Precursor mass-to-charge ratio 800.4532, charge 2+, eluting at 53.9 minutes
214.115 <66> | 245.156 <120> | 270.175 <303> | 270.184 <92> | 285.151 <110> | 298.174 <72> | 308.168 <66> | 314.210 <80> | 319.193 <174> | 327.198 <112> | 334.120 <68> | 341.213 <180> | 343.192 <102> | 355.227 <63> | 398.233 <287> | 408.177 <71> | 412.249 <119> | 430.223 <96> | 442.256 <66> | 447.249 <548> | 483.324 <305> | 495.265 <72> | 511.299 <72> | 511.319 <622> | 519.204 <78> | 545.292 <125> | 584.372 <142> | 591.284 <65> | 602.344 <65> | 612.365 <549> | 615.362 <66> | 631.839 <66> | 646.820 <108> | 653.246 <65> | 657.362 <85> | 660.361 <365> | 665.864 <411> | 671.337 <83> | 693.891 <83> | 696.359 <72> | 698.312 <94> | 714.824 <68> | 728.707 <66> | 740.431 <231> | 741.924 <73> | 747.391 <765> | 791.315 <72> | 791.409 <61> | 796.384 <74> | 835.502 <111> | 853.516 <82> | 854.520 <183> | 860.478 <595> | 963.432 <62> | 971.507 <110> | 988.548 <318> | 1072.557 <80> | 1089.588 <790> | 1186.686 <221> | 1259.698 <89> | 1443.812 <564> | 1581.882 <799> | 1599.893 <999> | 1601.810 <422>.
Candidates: {"GVLAGLTQISNVQATK": "99%"}
PTMs: none
Calculated mass: 1598.8992 Da
Explained intensity: 67%
Bond coverage: 11 of 15
Precursor neutral mass: 1598.892 Da
Order taken from the database: G1-V2, N11-V12, A14-K16
Marked peaks: 319.193 (y3 +ATK) | 447.249 (y4 +Q) | 660.361 (y6 +NV) | 747.391 (y7 +S) | 860.478 (y8 +I) | 988.548 (y9 +Q) | 1089.588 (y10 +T) | 545.292 (y10++) | 1259.698 (y12 +GL) | 665.864 (y13++ +A) | 1443.812 (y14 +L) | 270.184 (b3 +GVL) | 341.213 (b4 +A) | 398.233 (b5 +G) | 511.319 (b6 +L) | 612.365 (b7 +T) | 740.431 (b8 +Q) | 853.516 (b9 +I) | 430.223 (y4-NH3) | 971.507 (y9-NH3) | 1072.557 (y10-NH3) | 657.362 (y13-NH3++) | 835.502 (b9-H2O) | 483.324 (a6) | 584.372 (a7) | 1599.893 (parent) | 214.115 (int NV) | 343.192 (int LTQ)

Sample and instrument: Proteolytic enzyme: trypsin.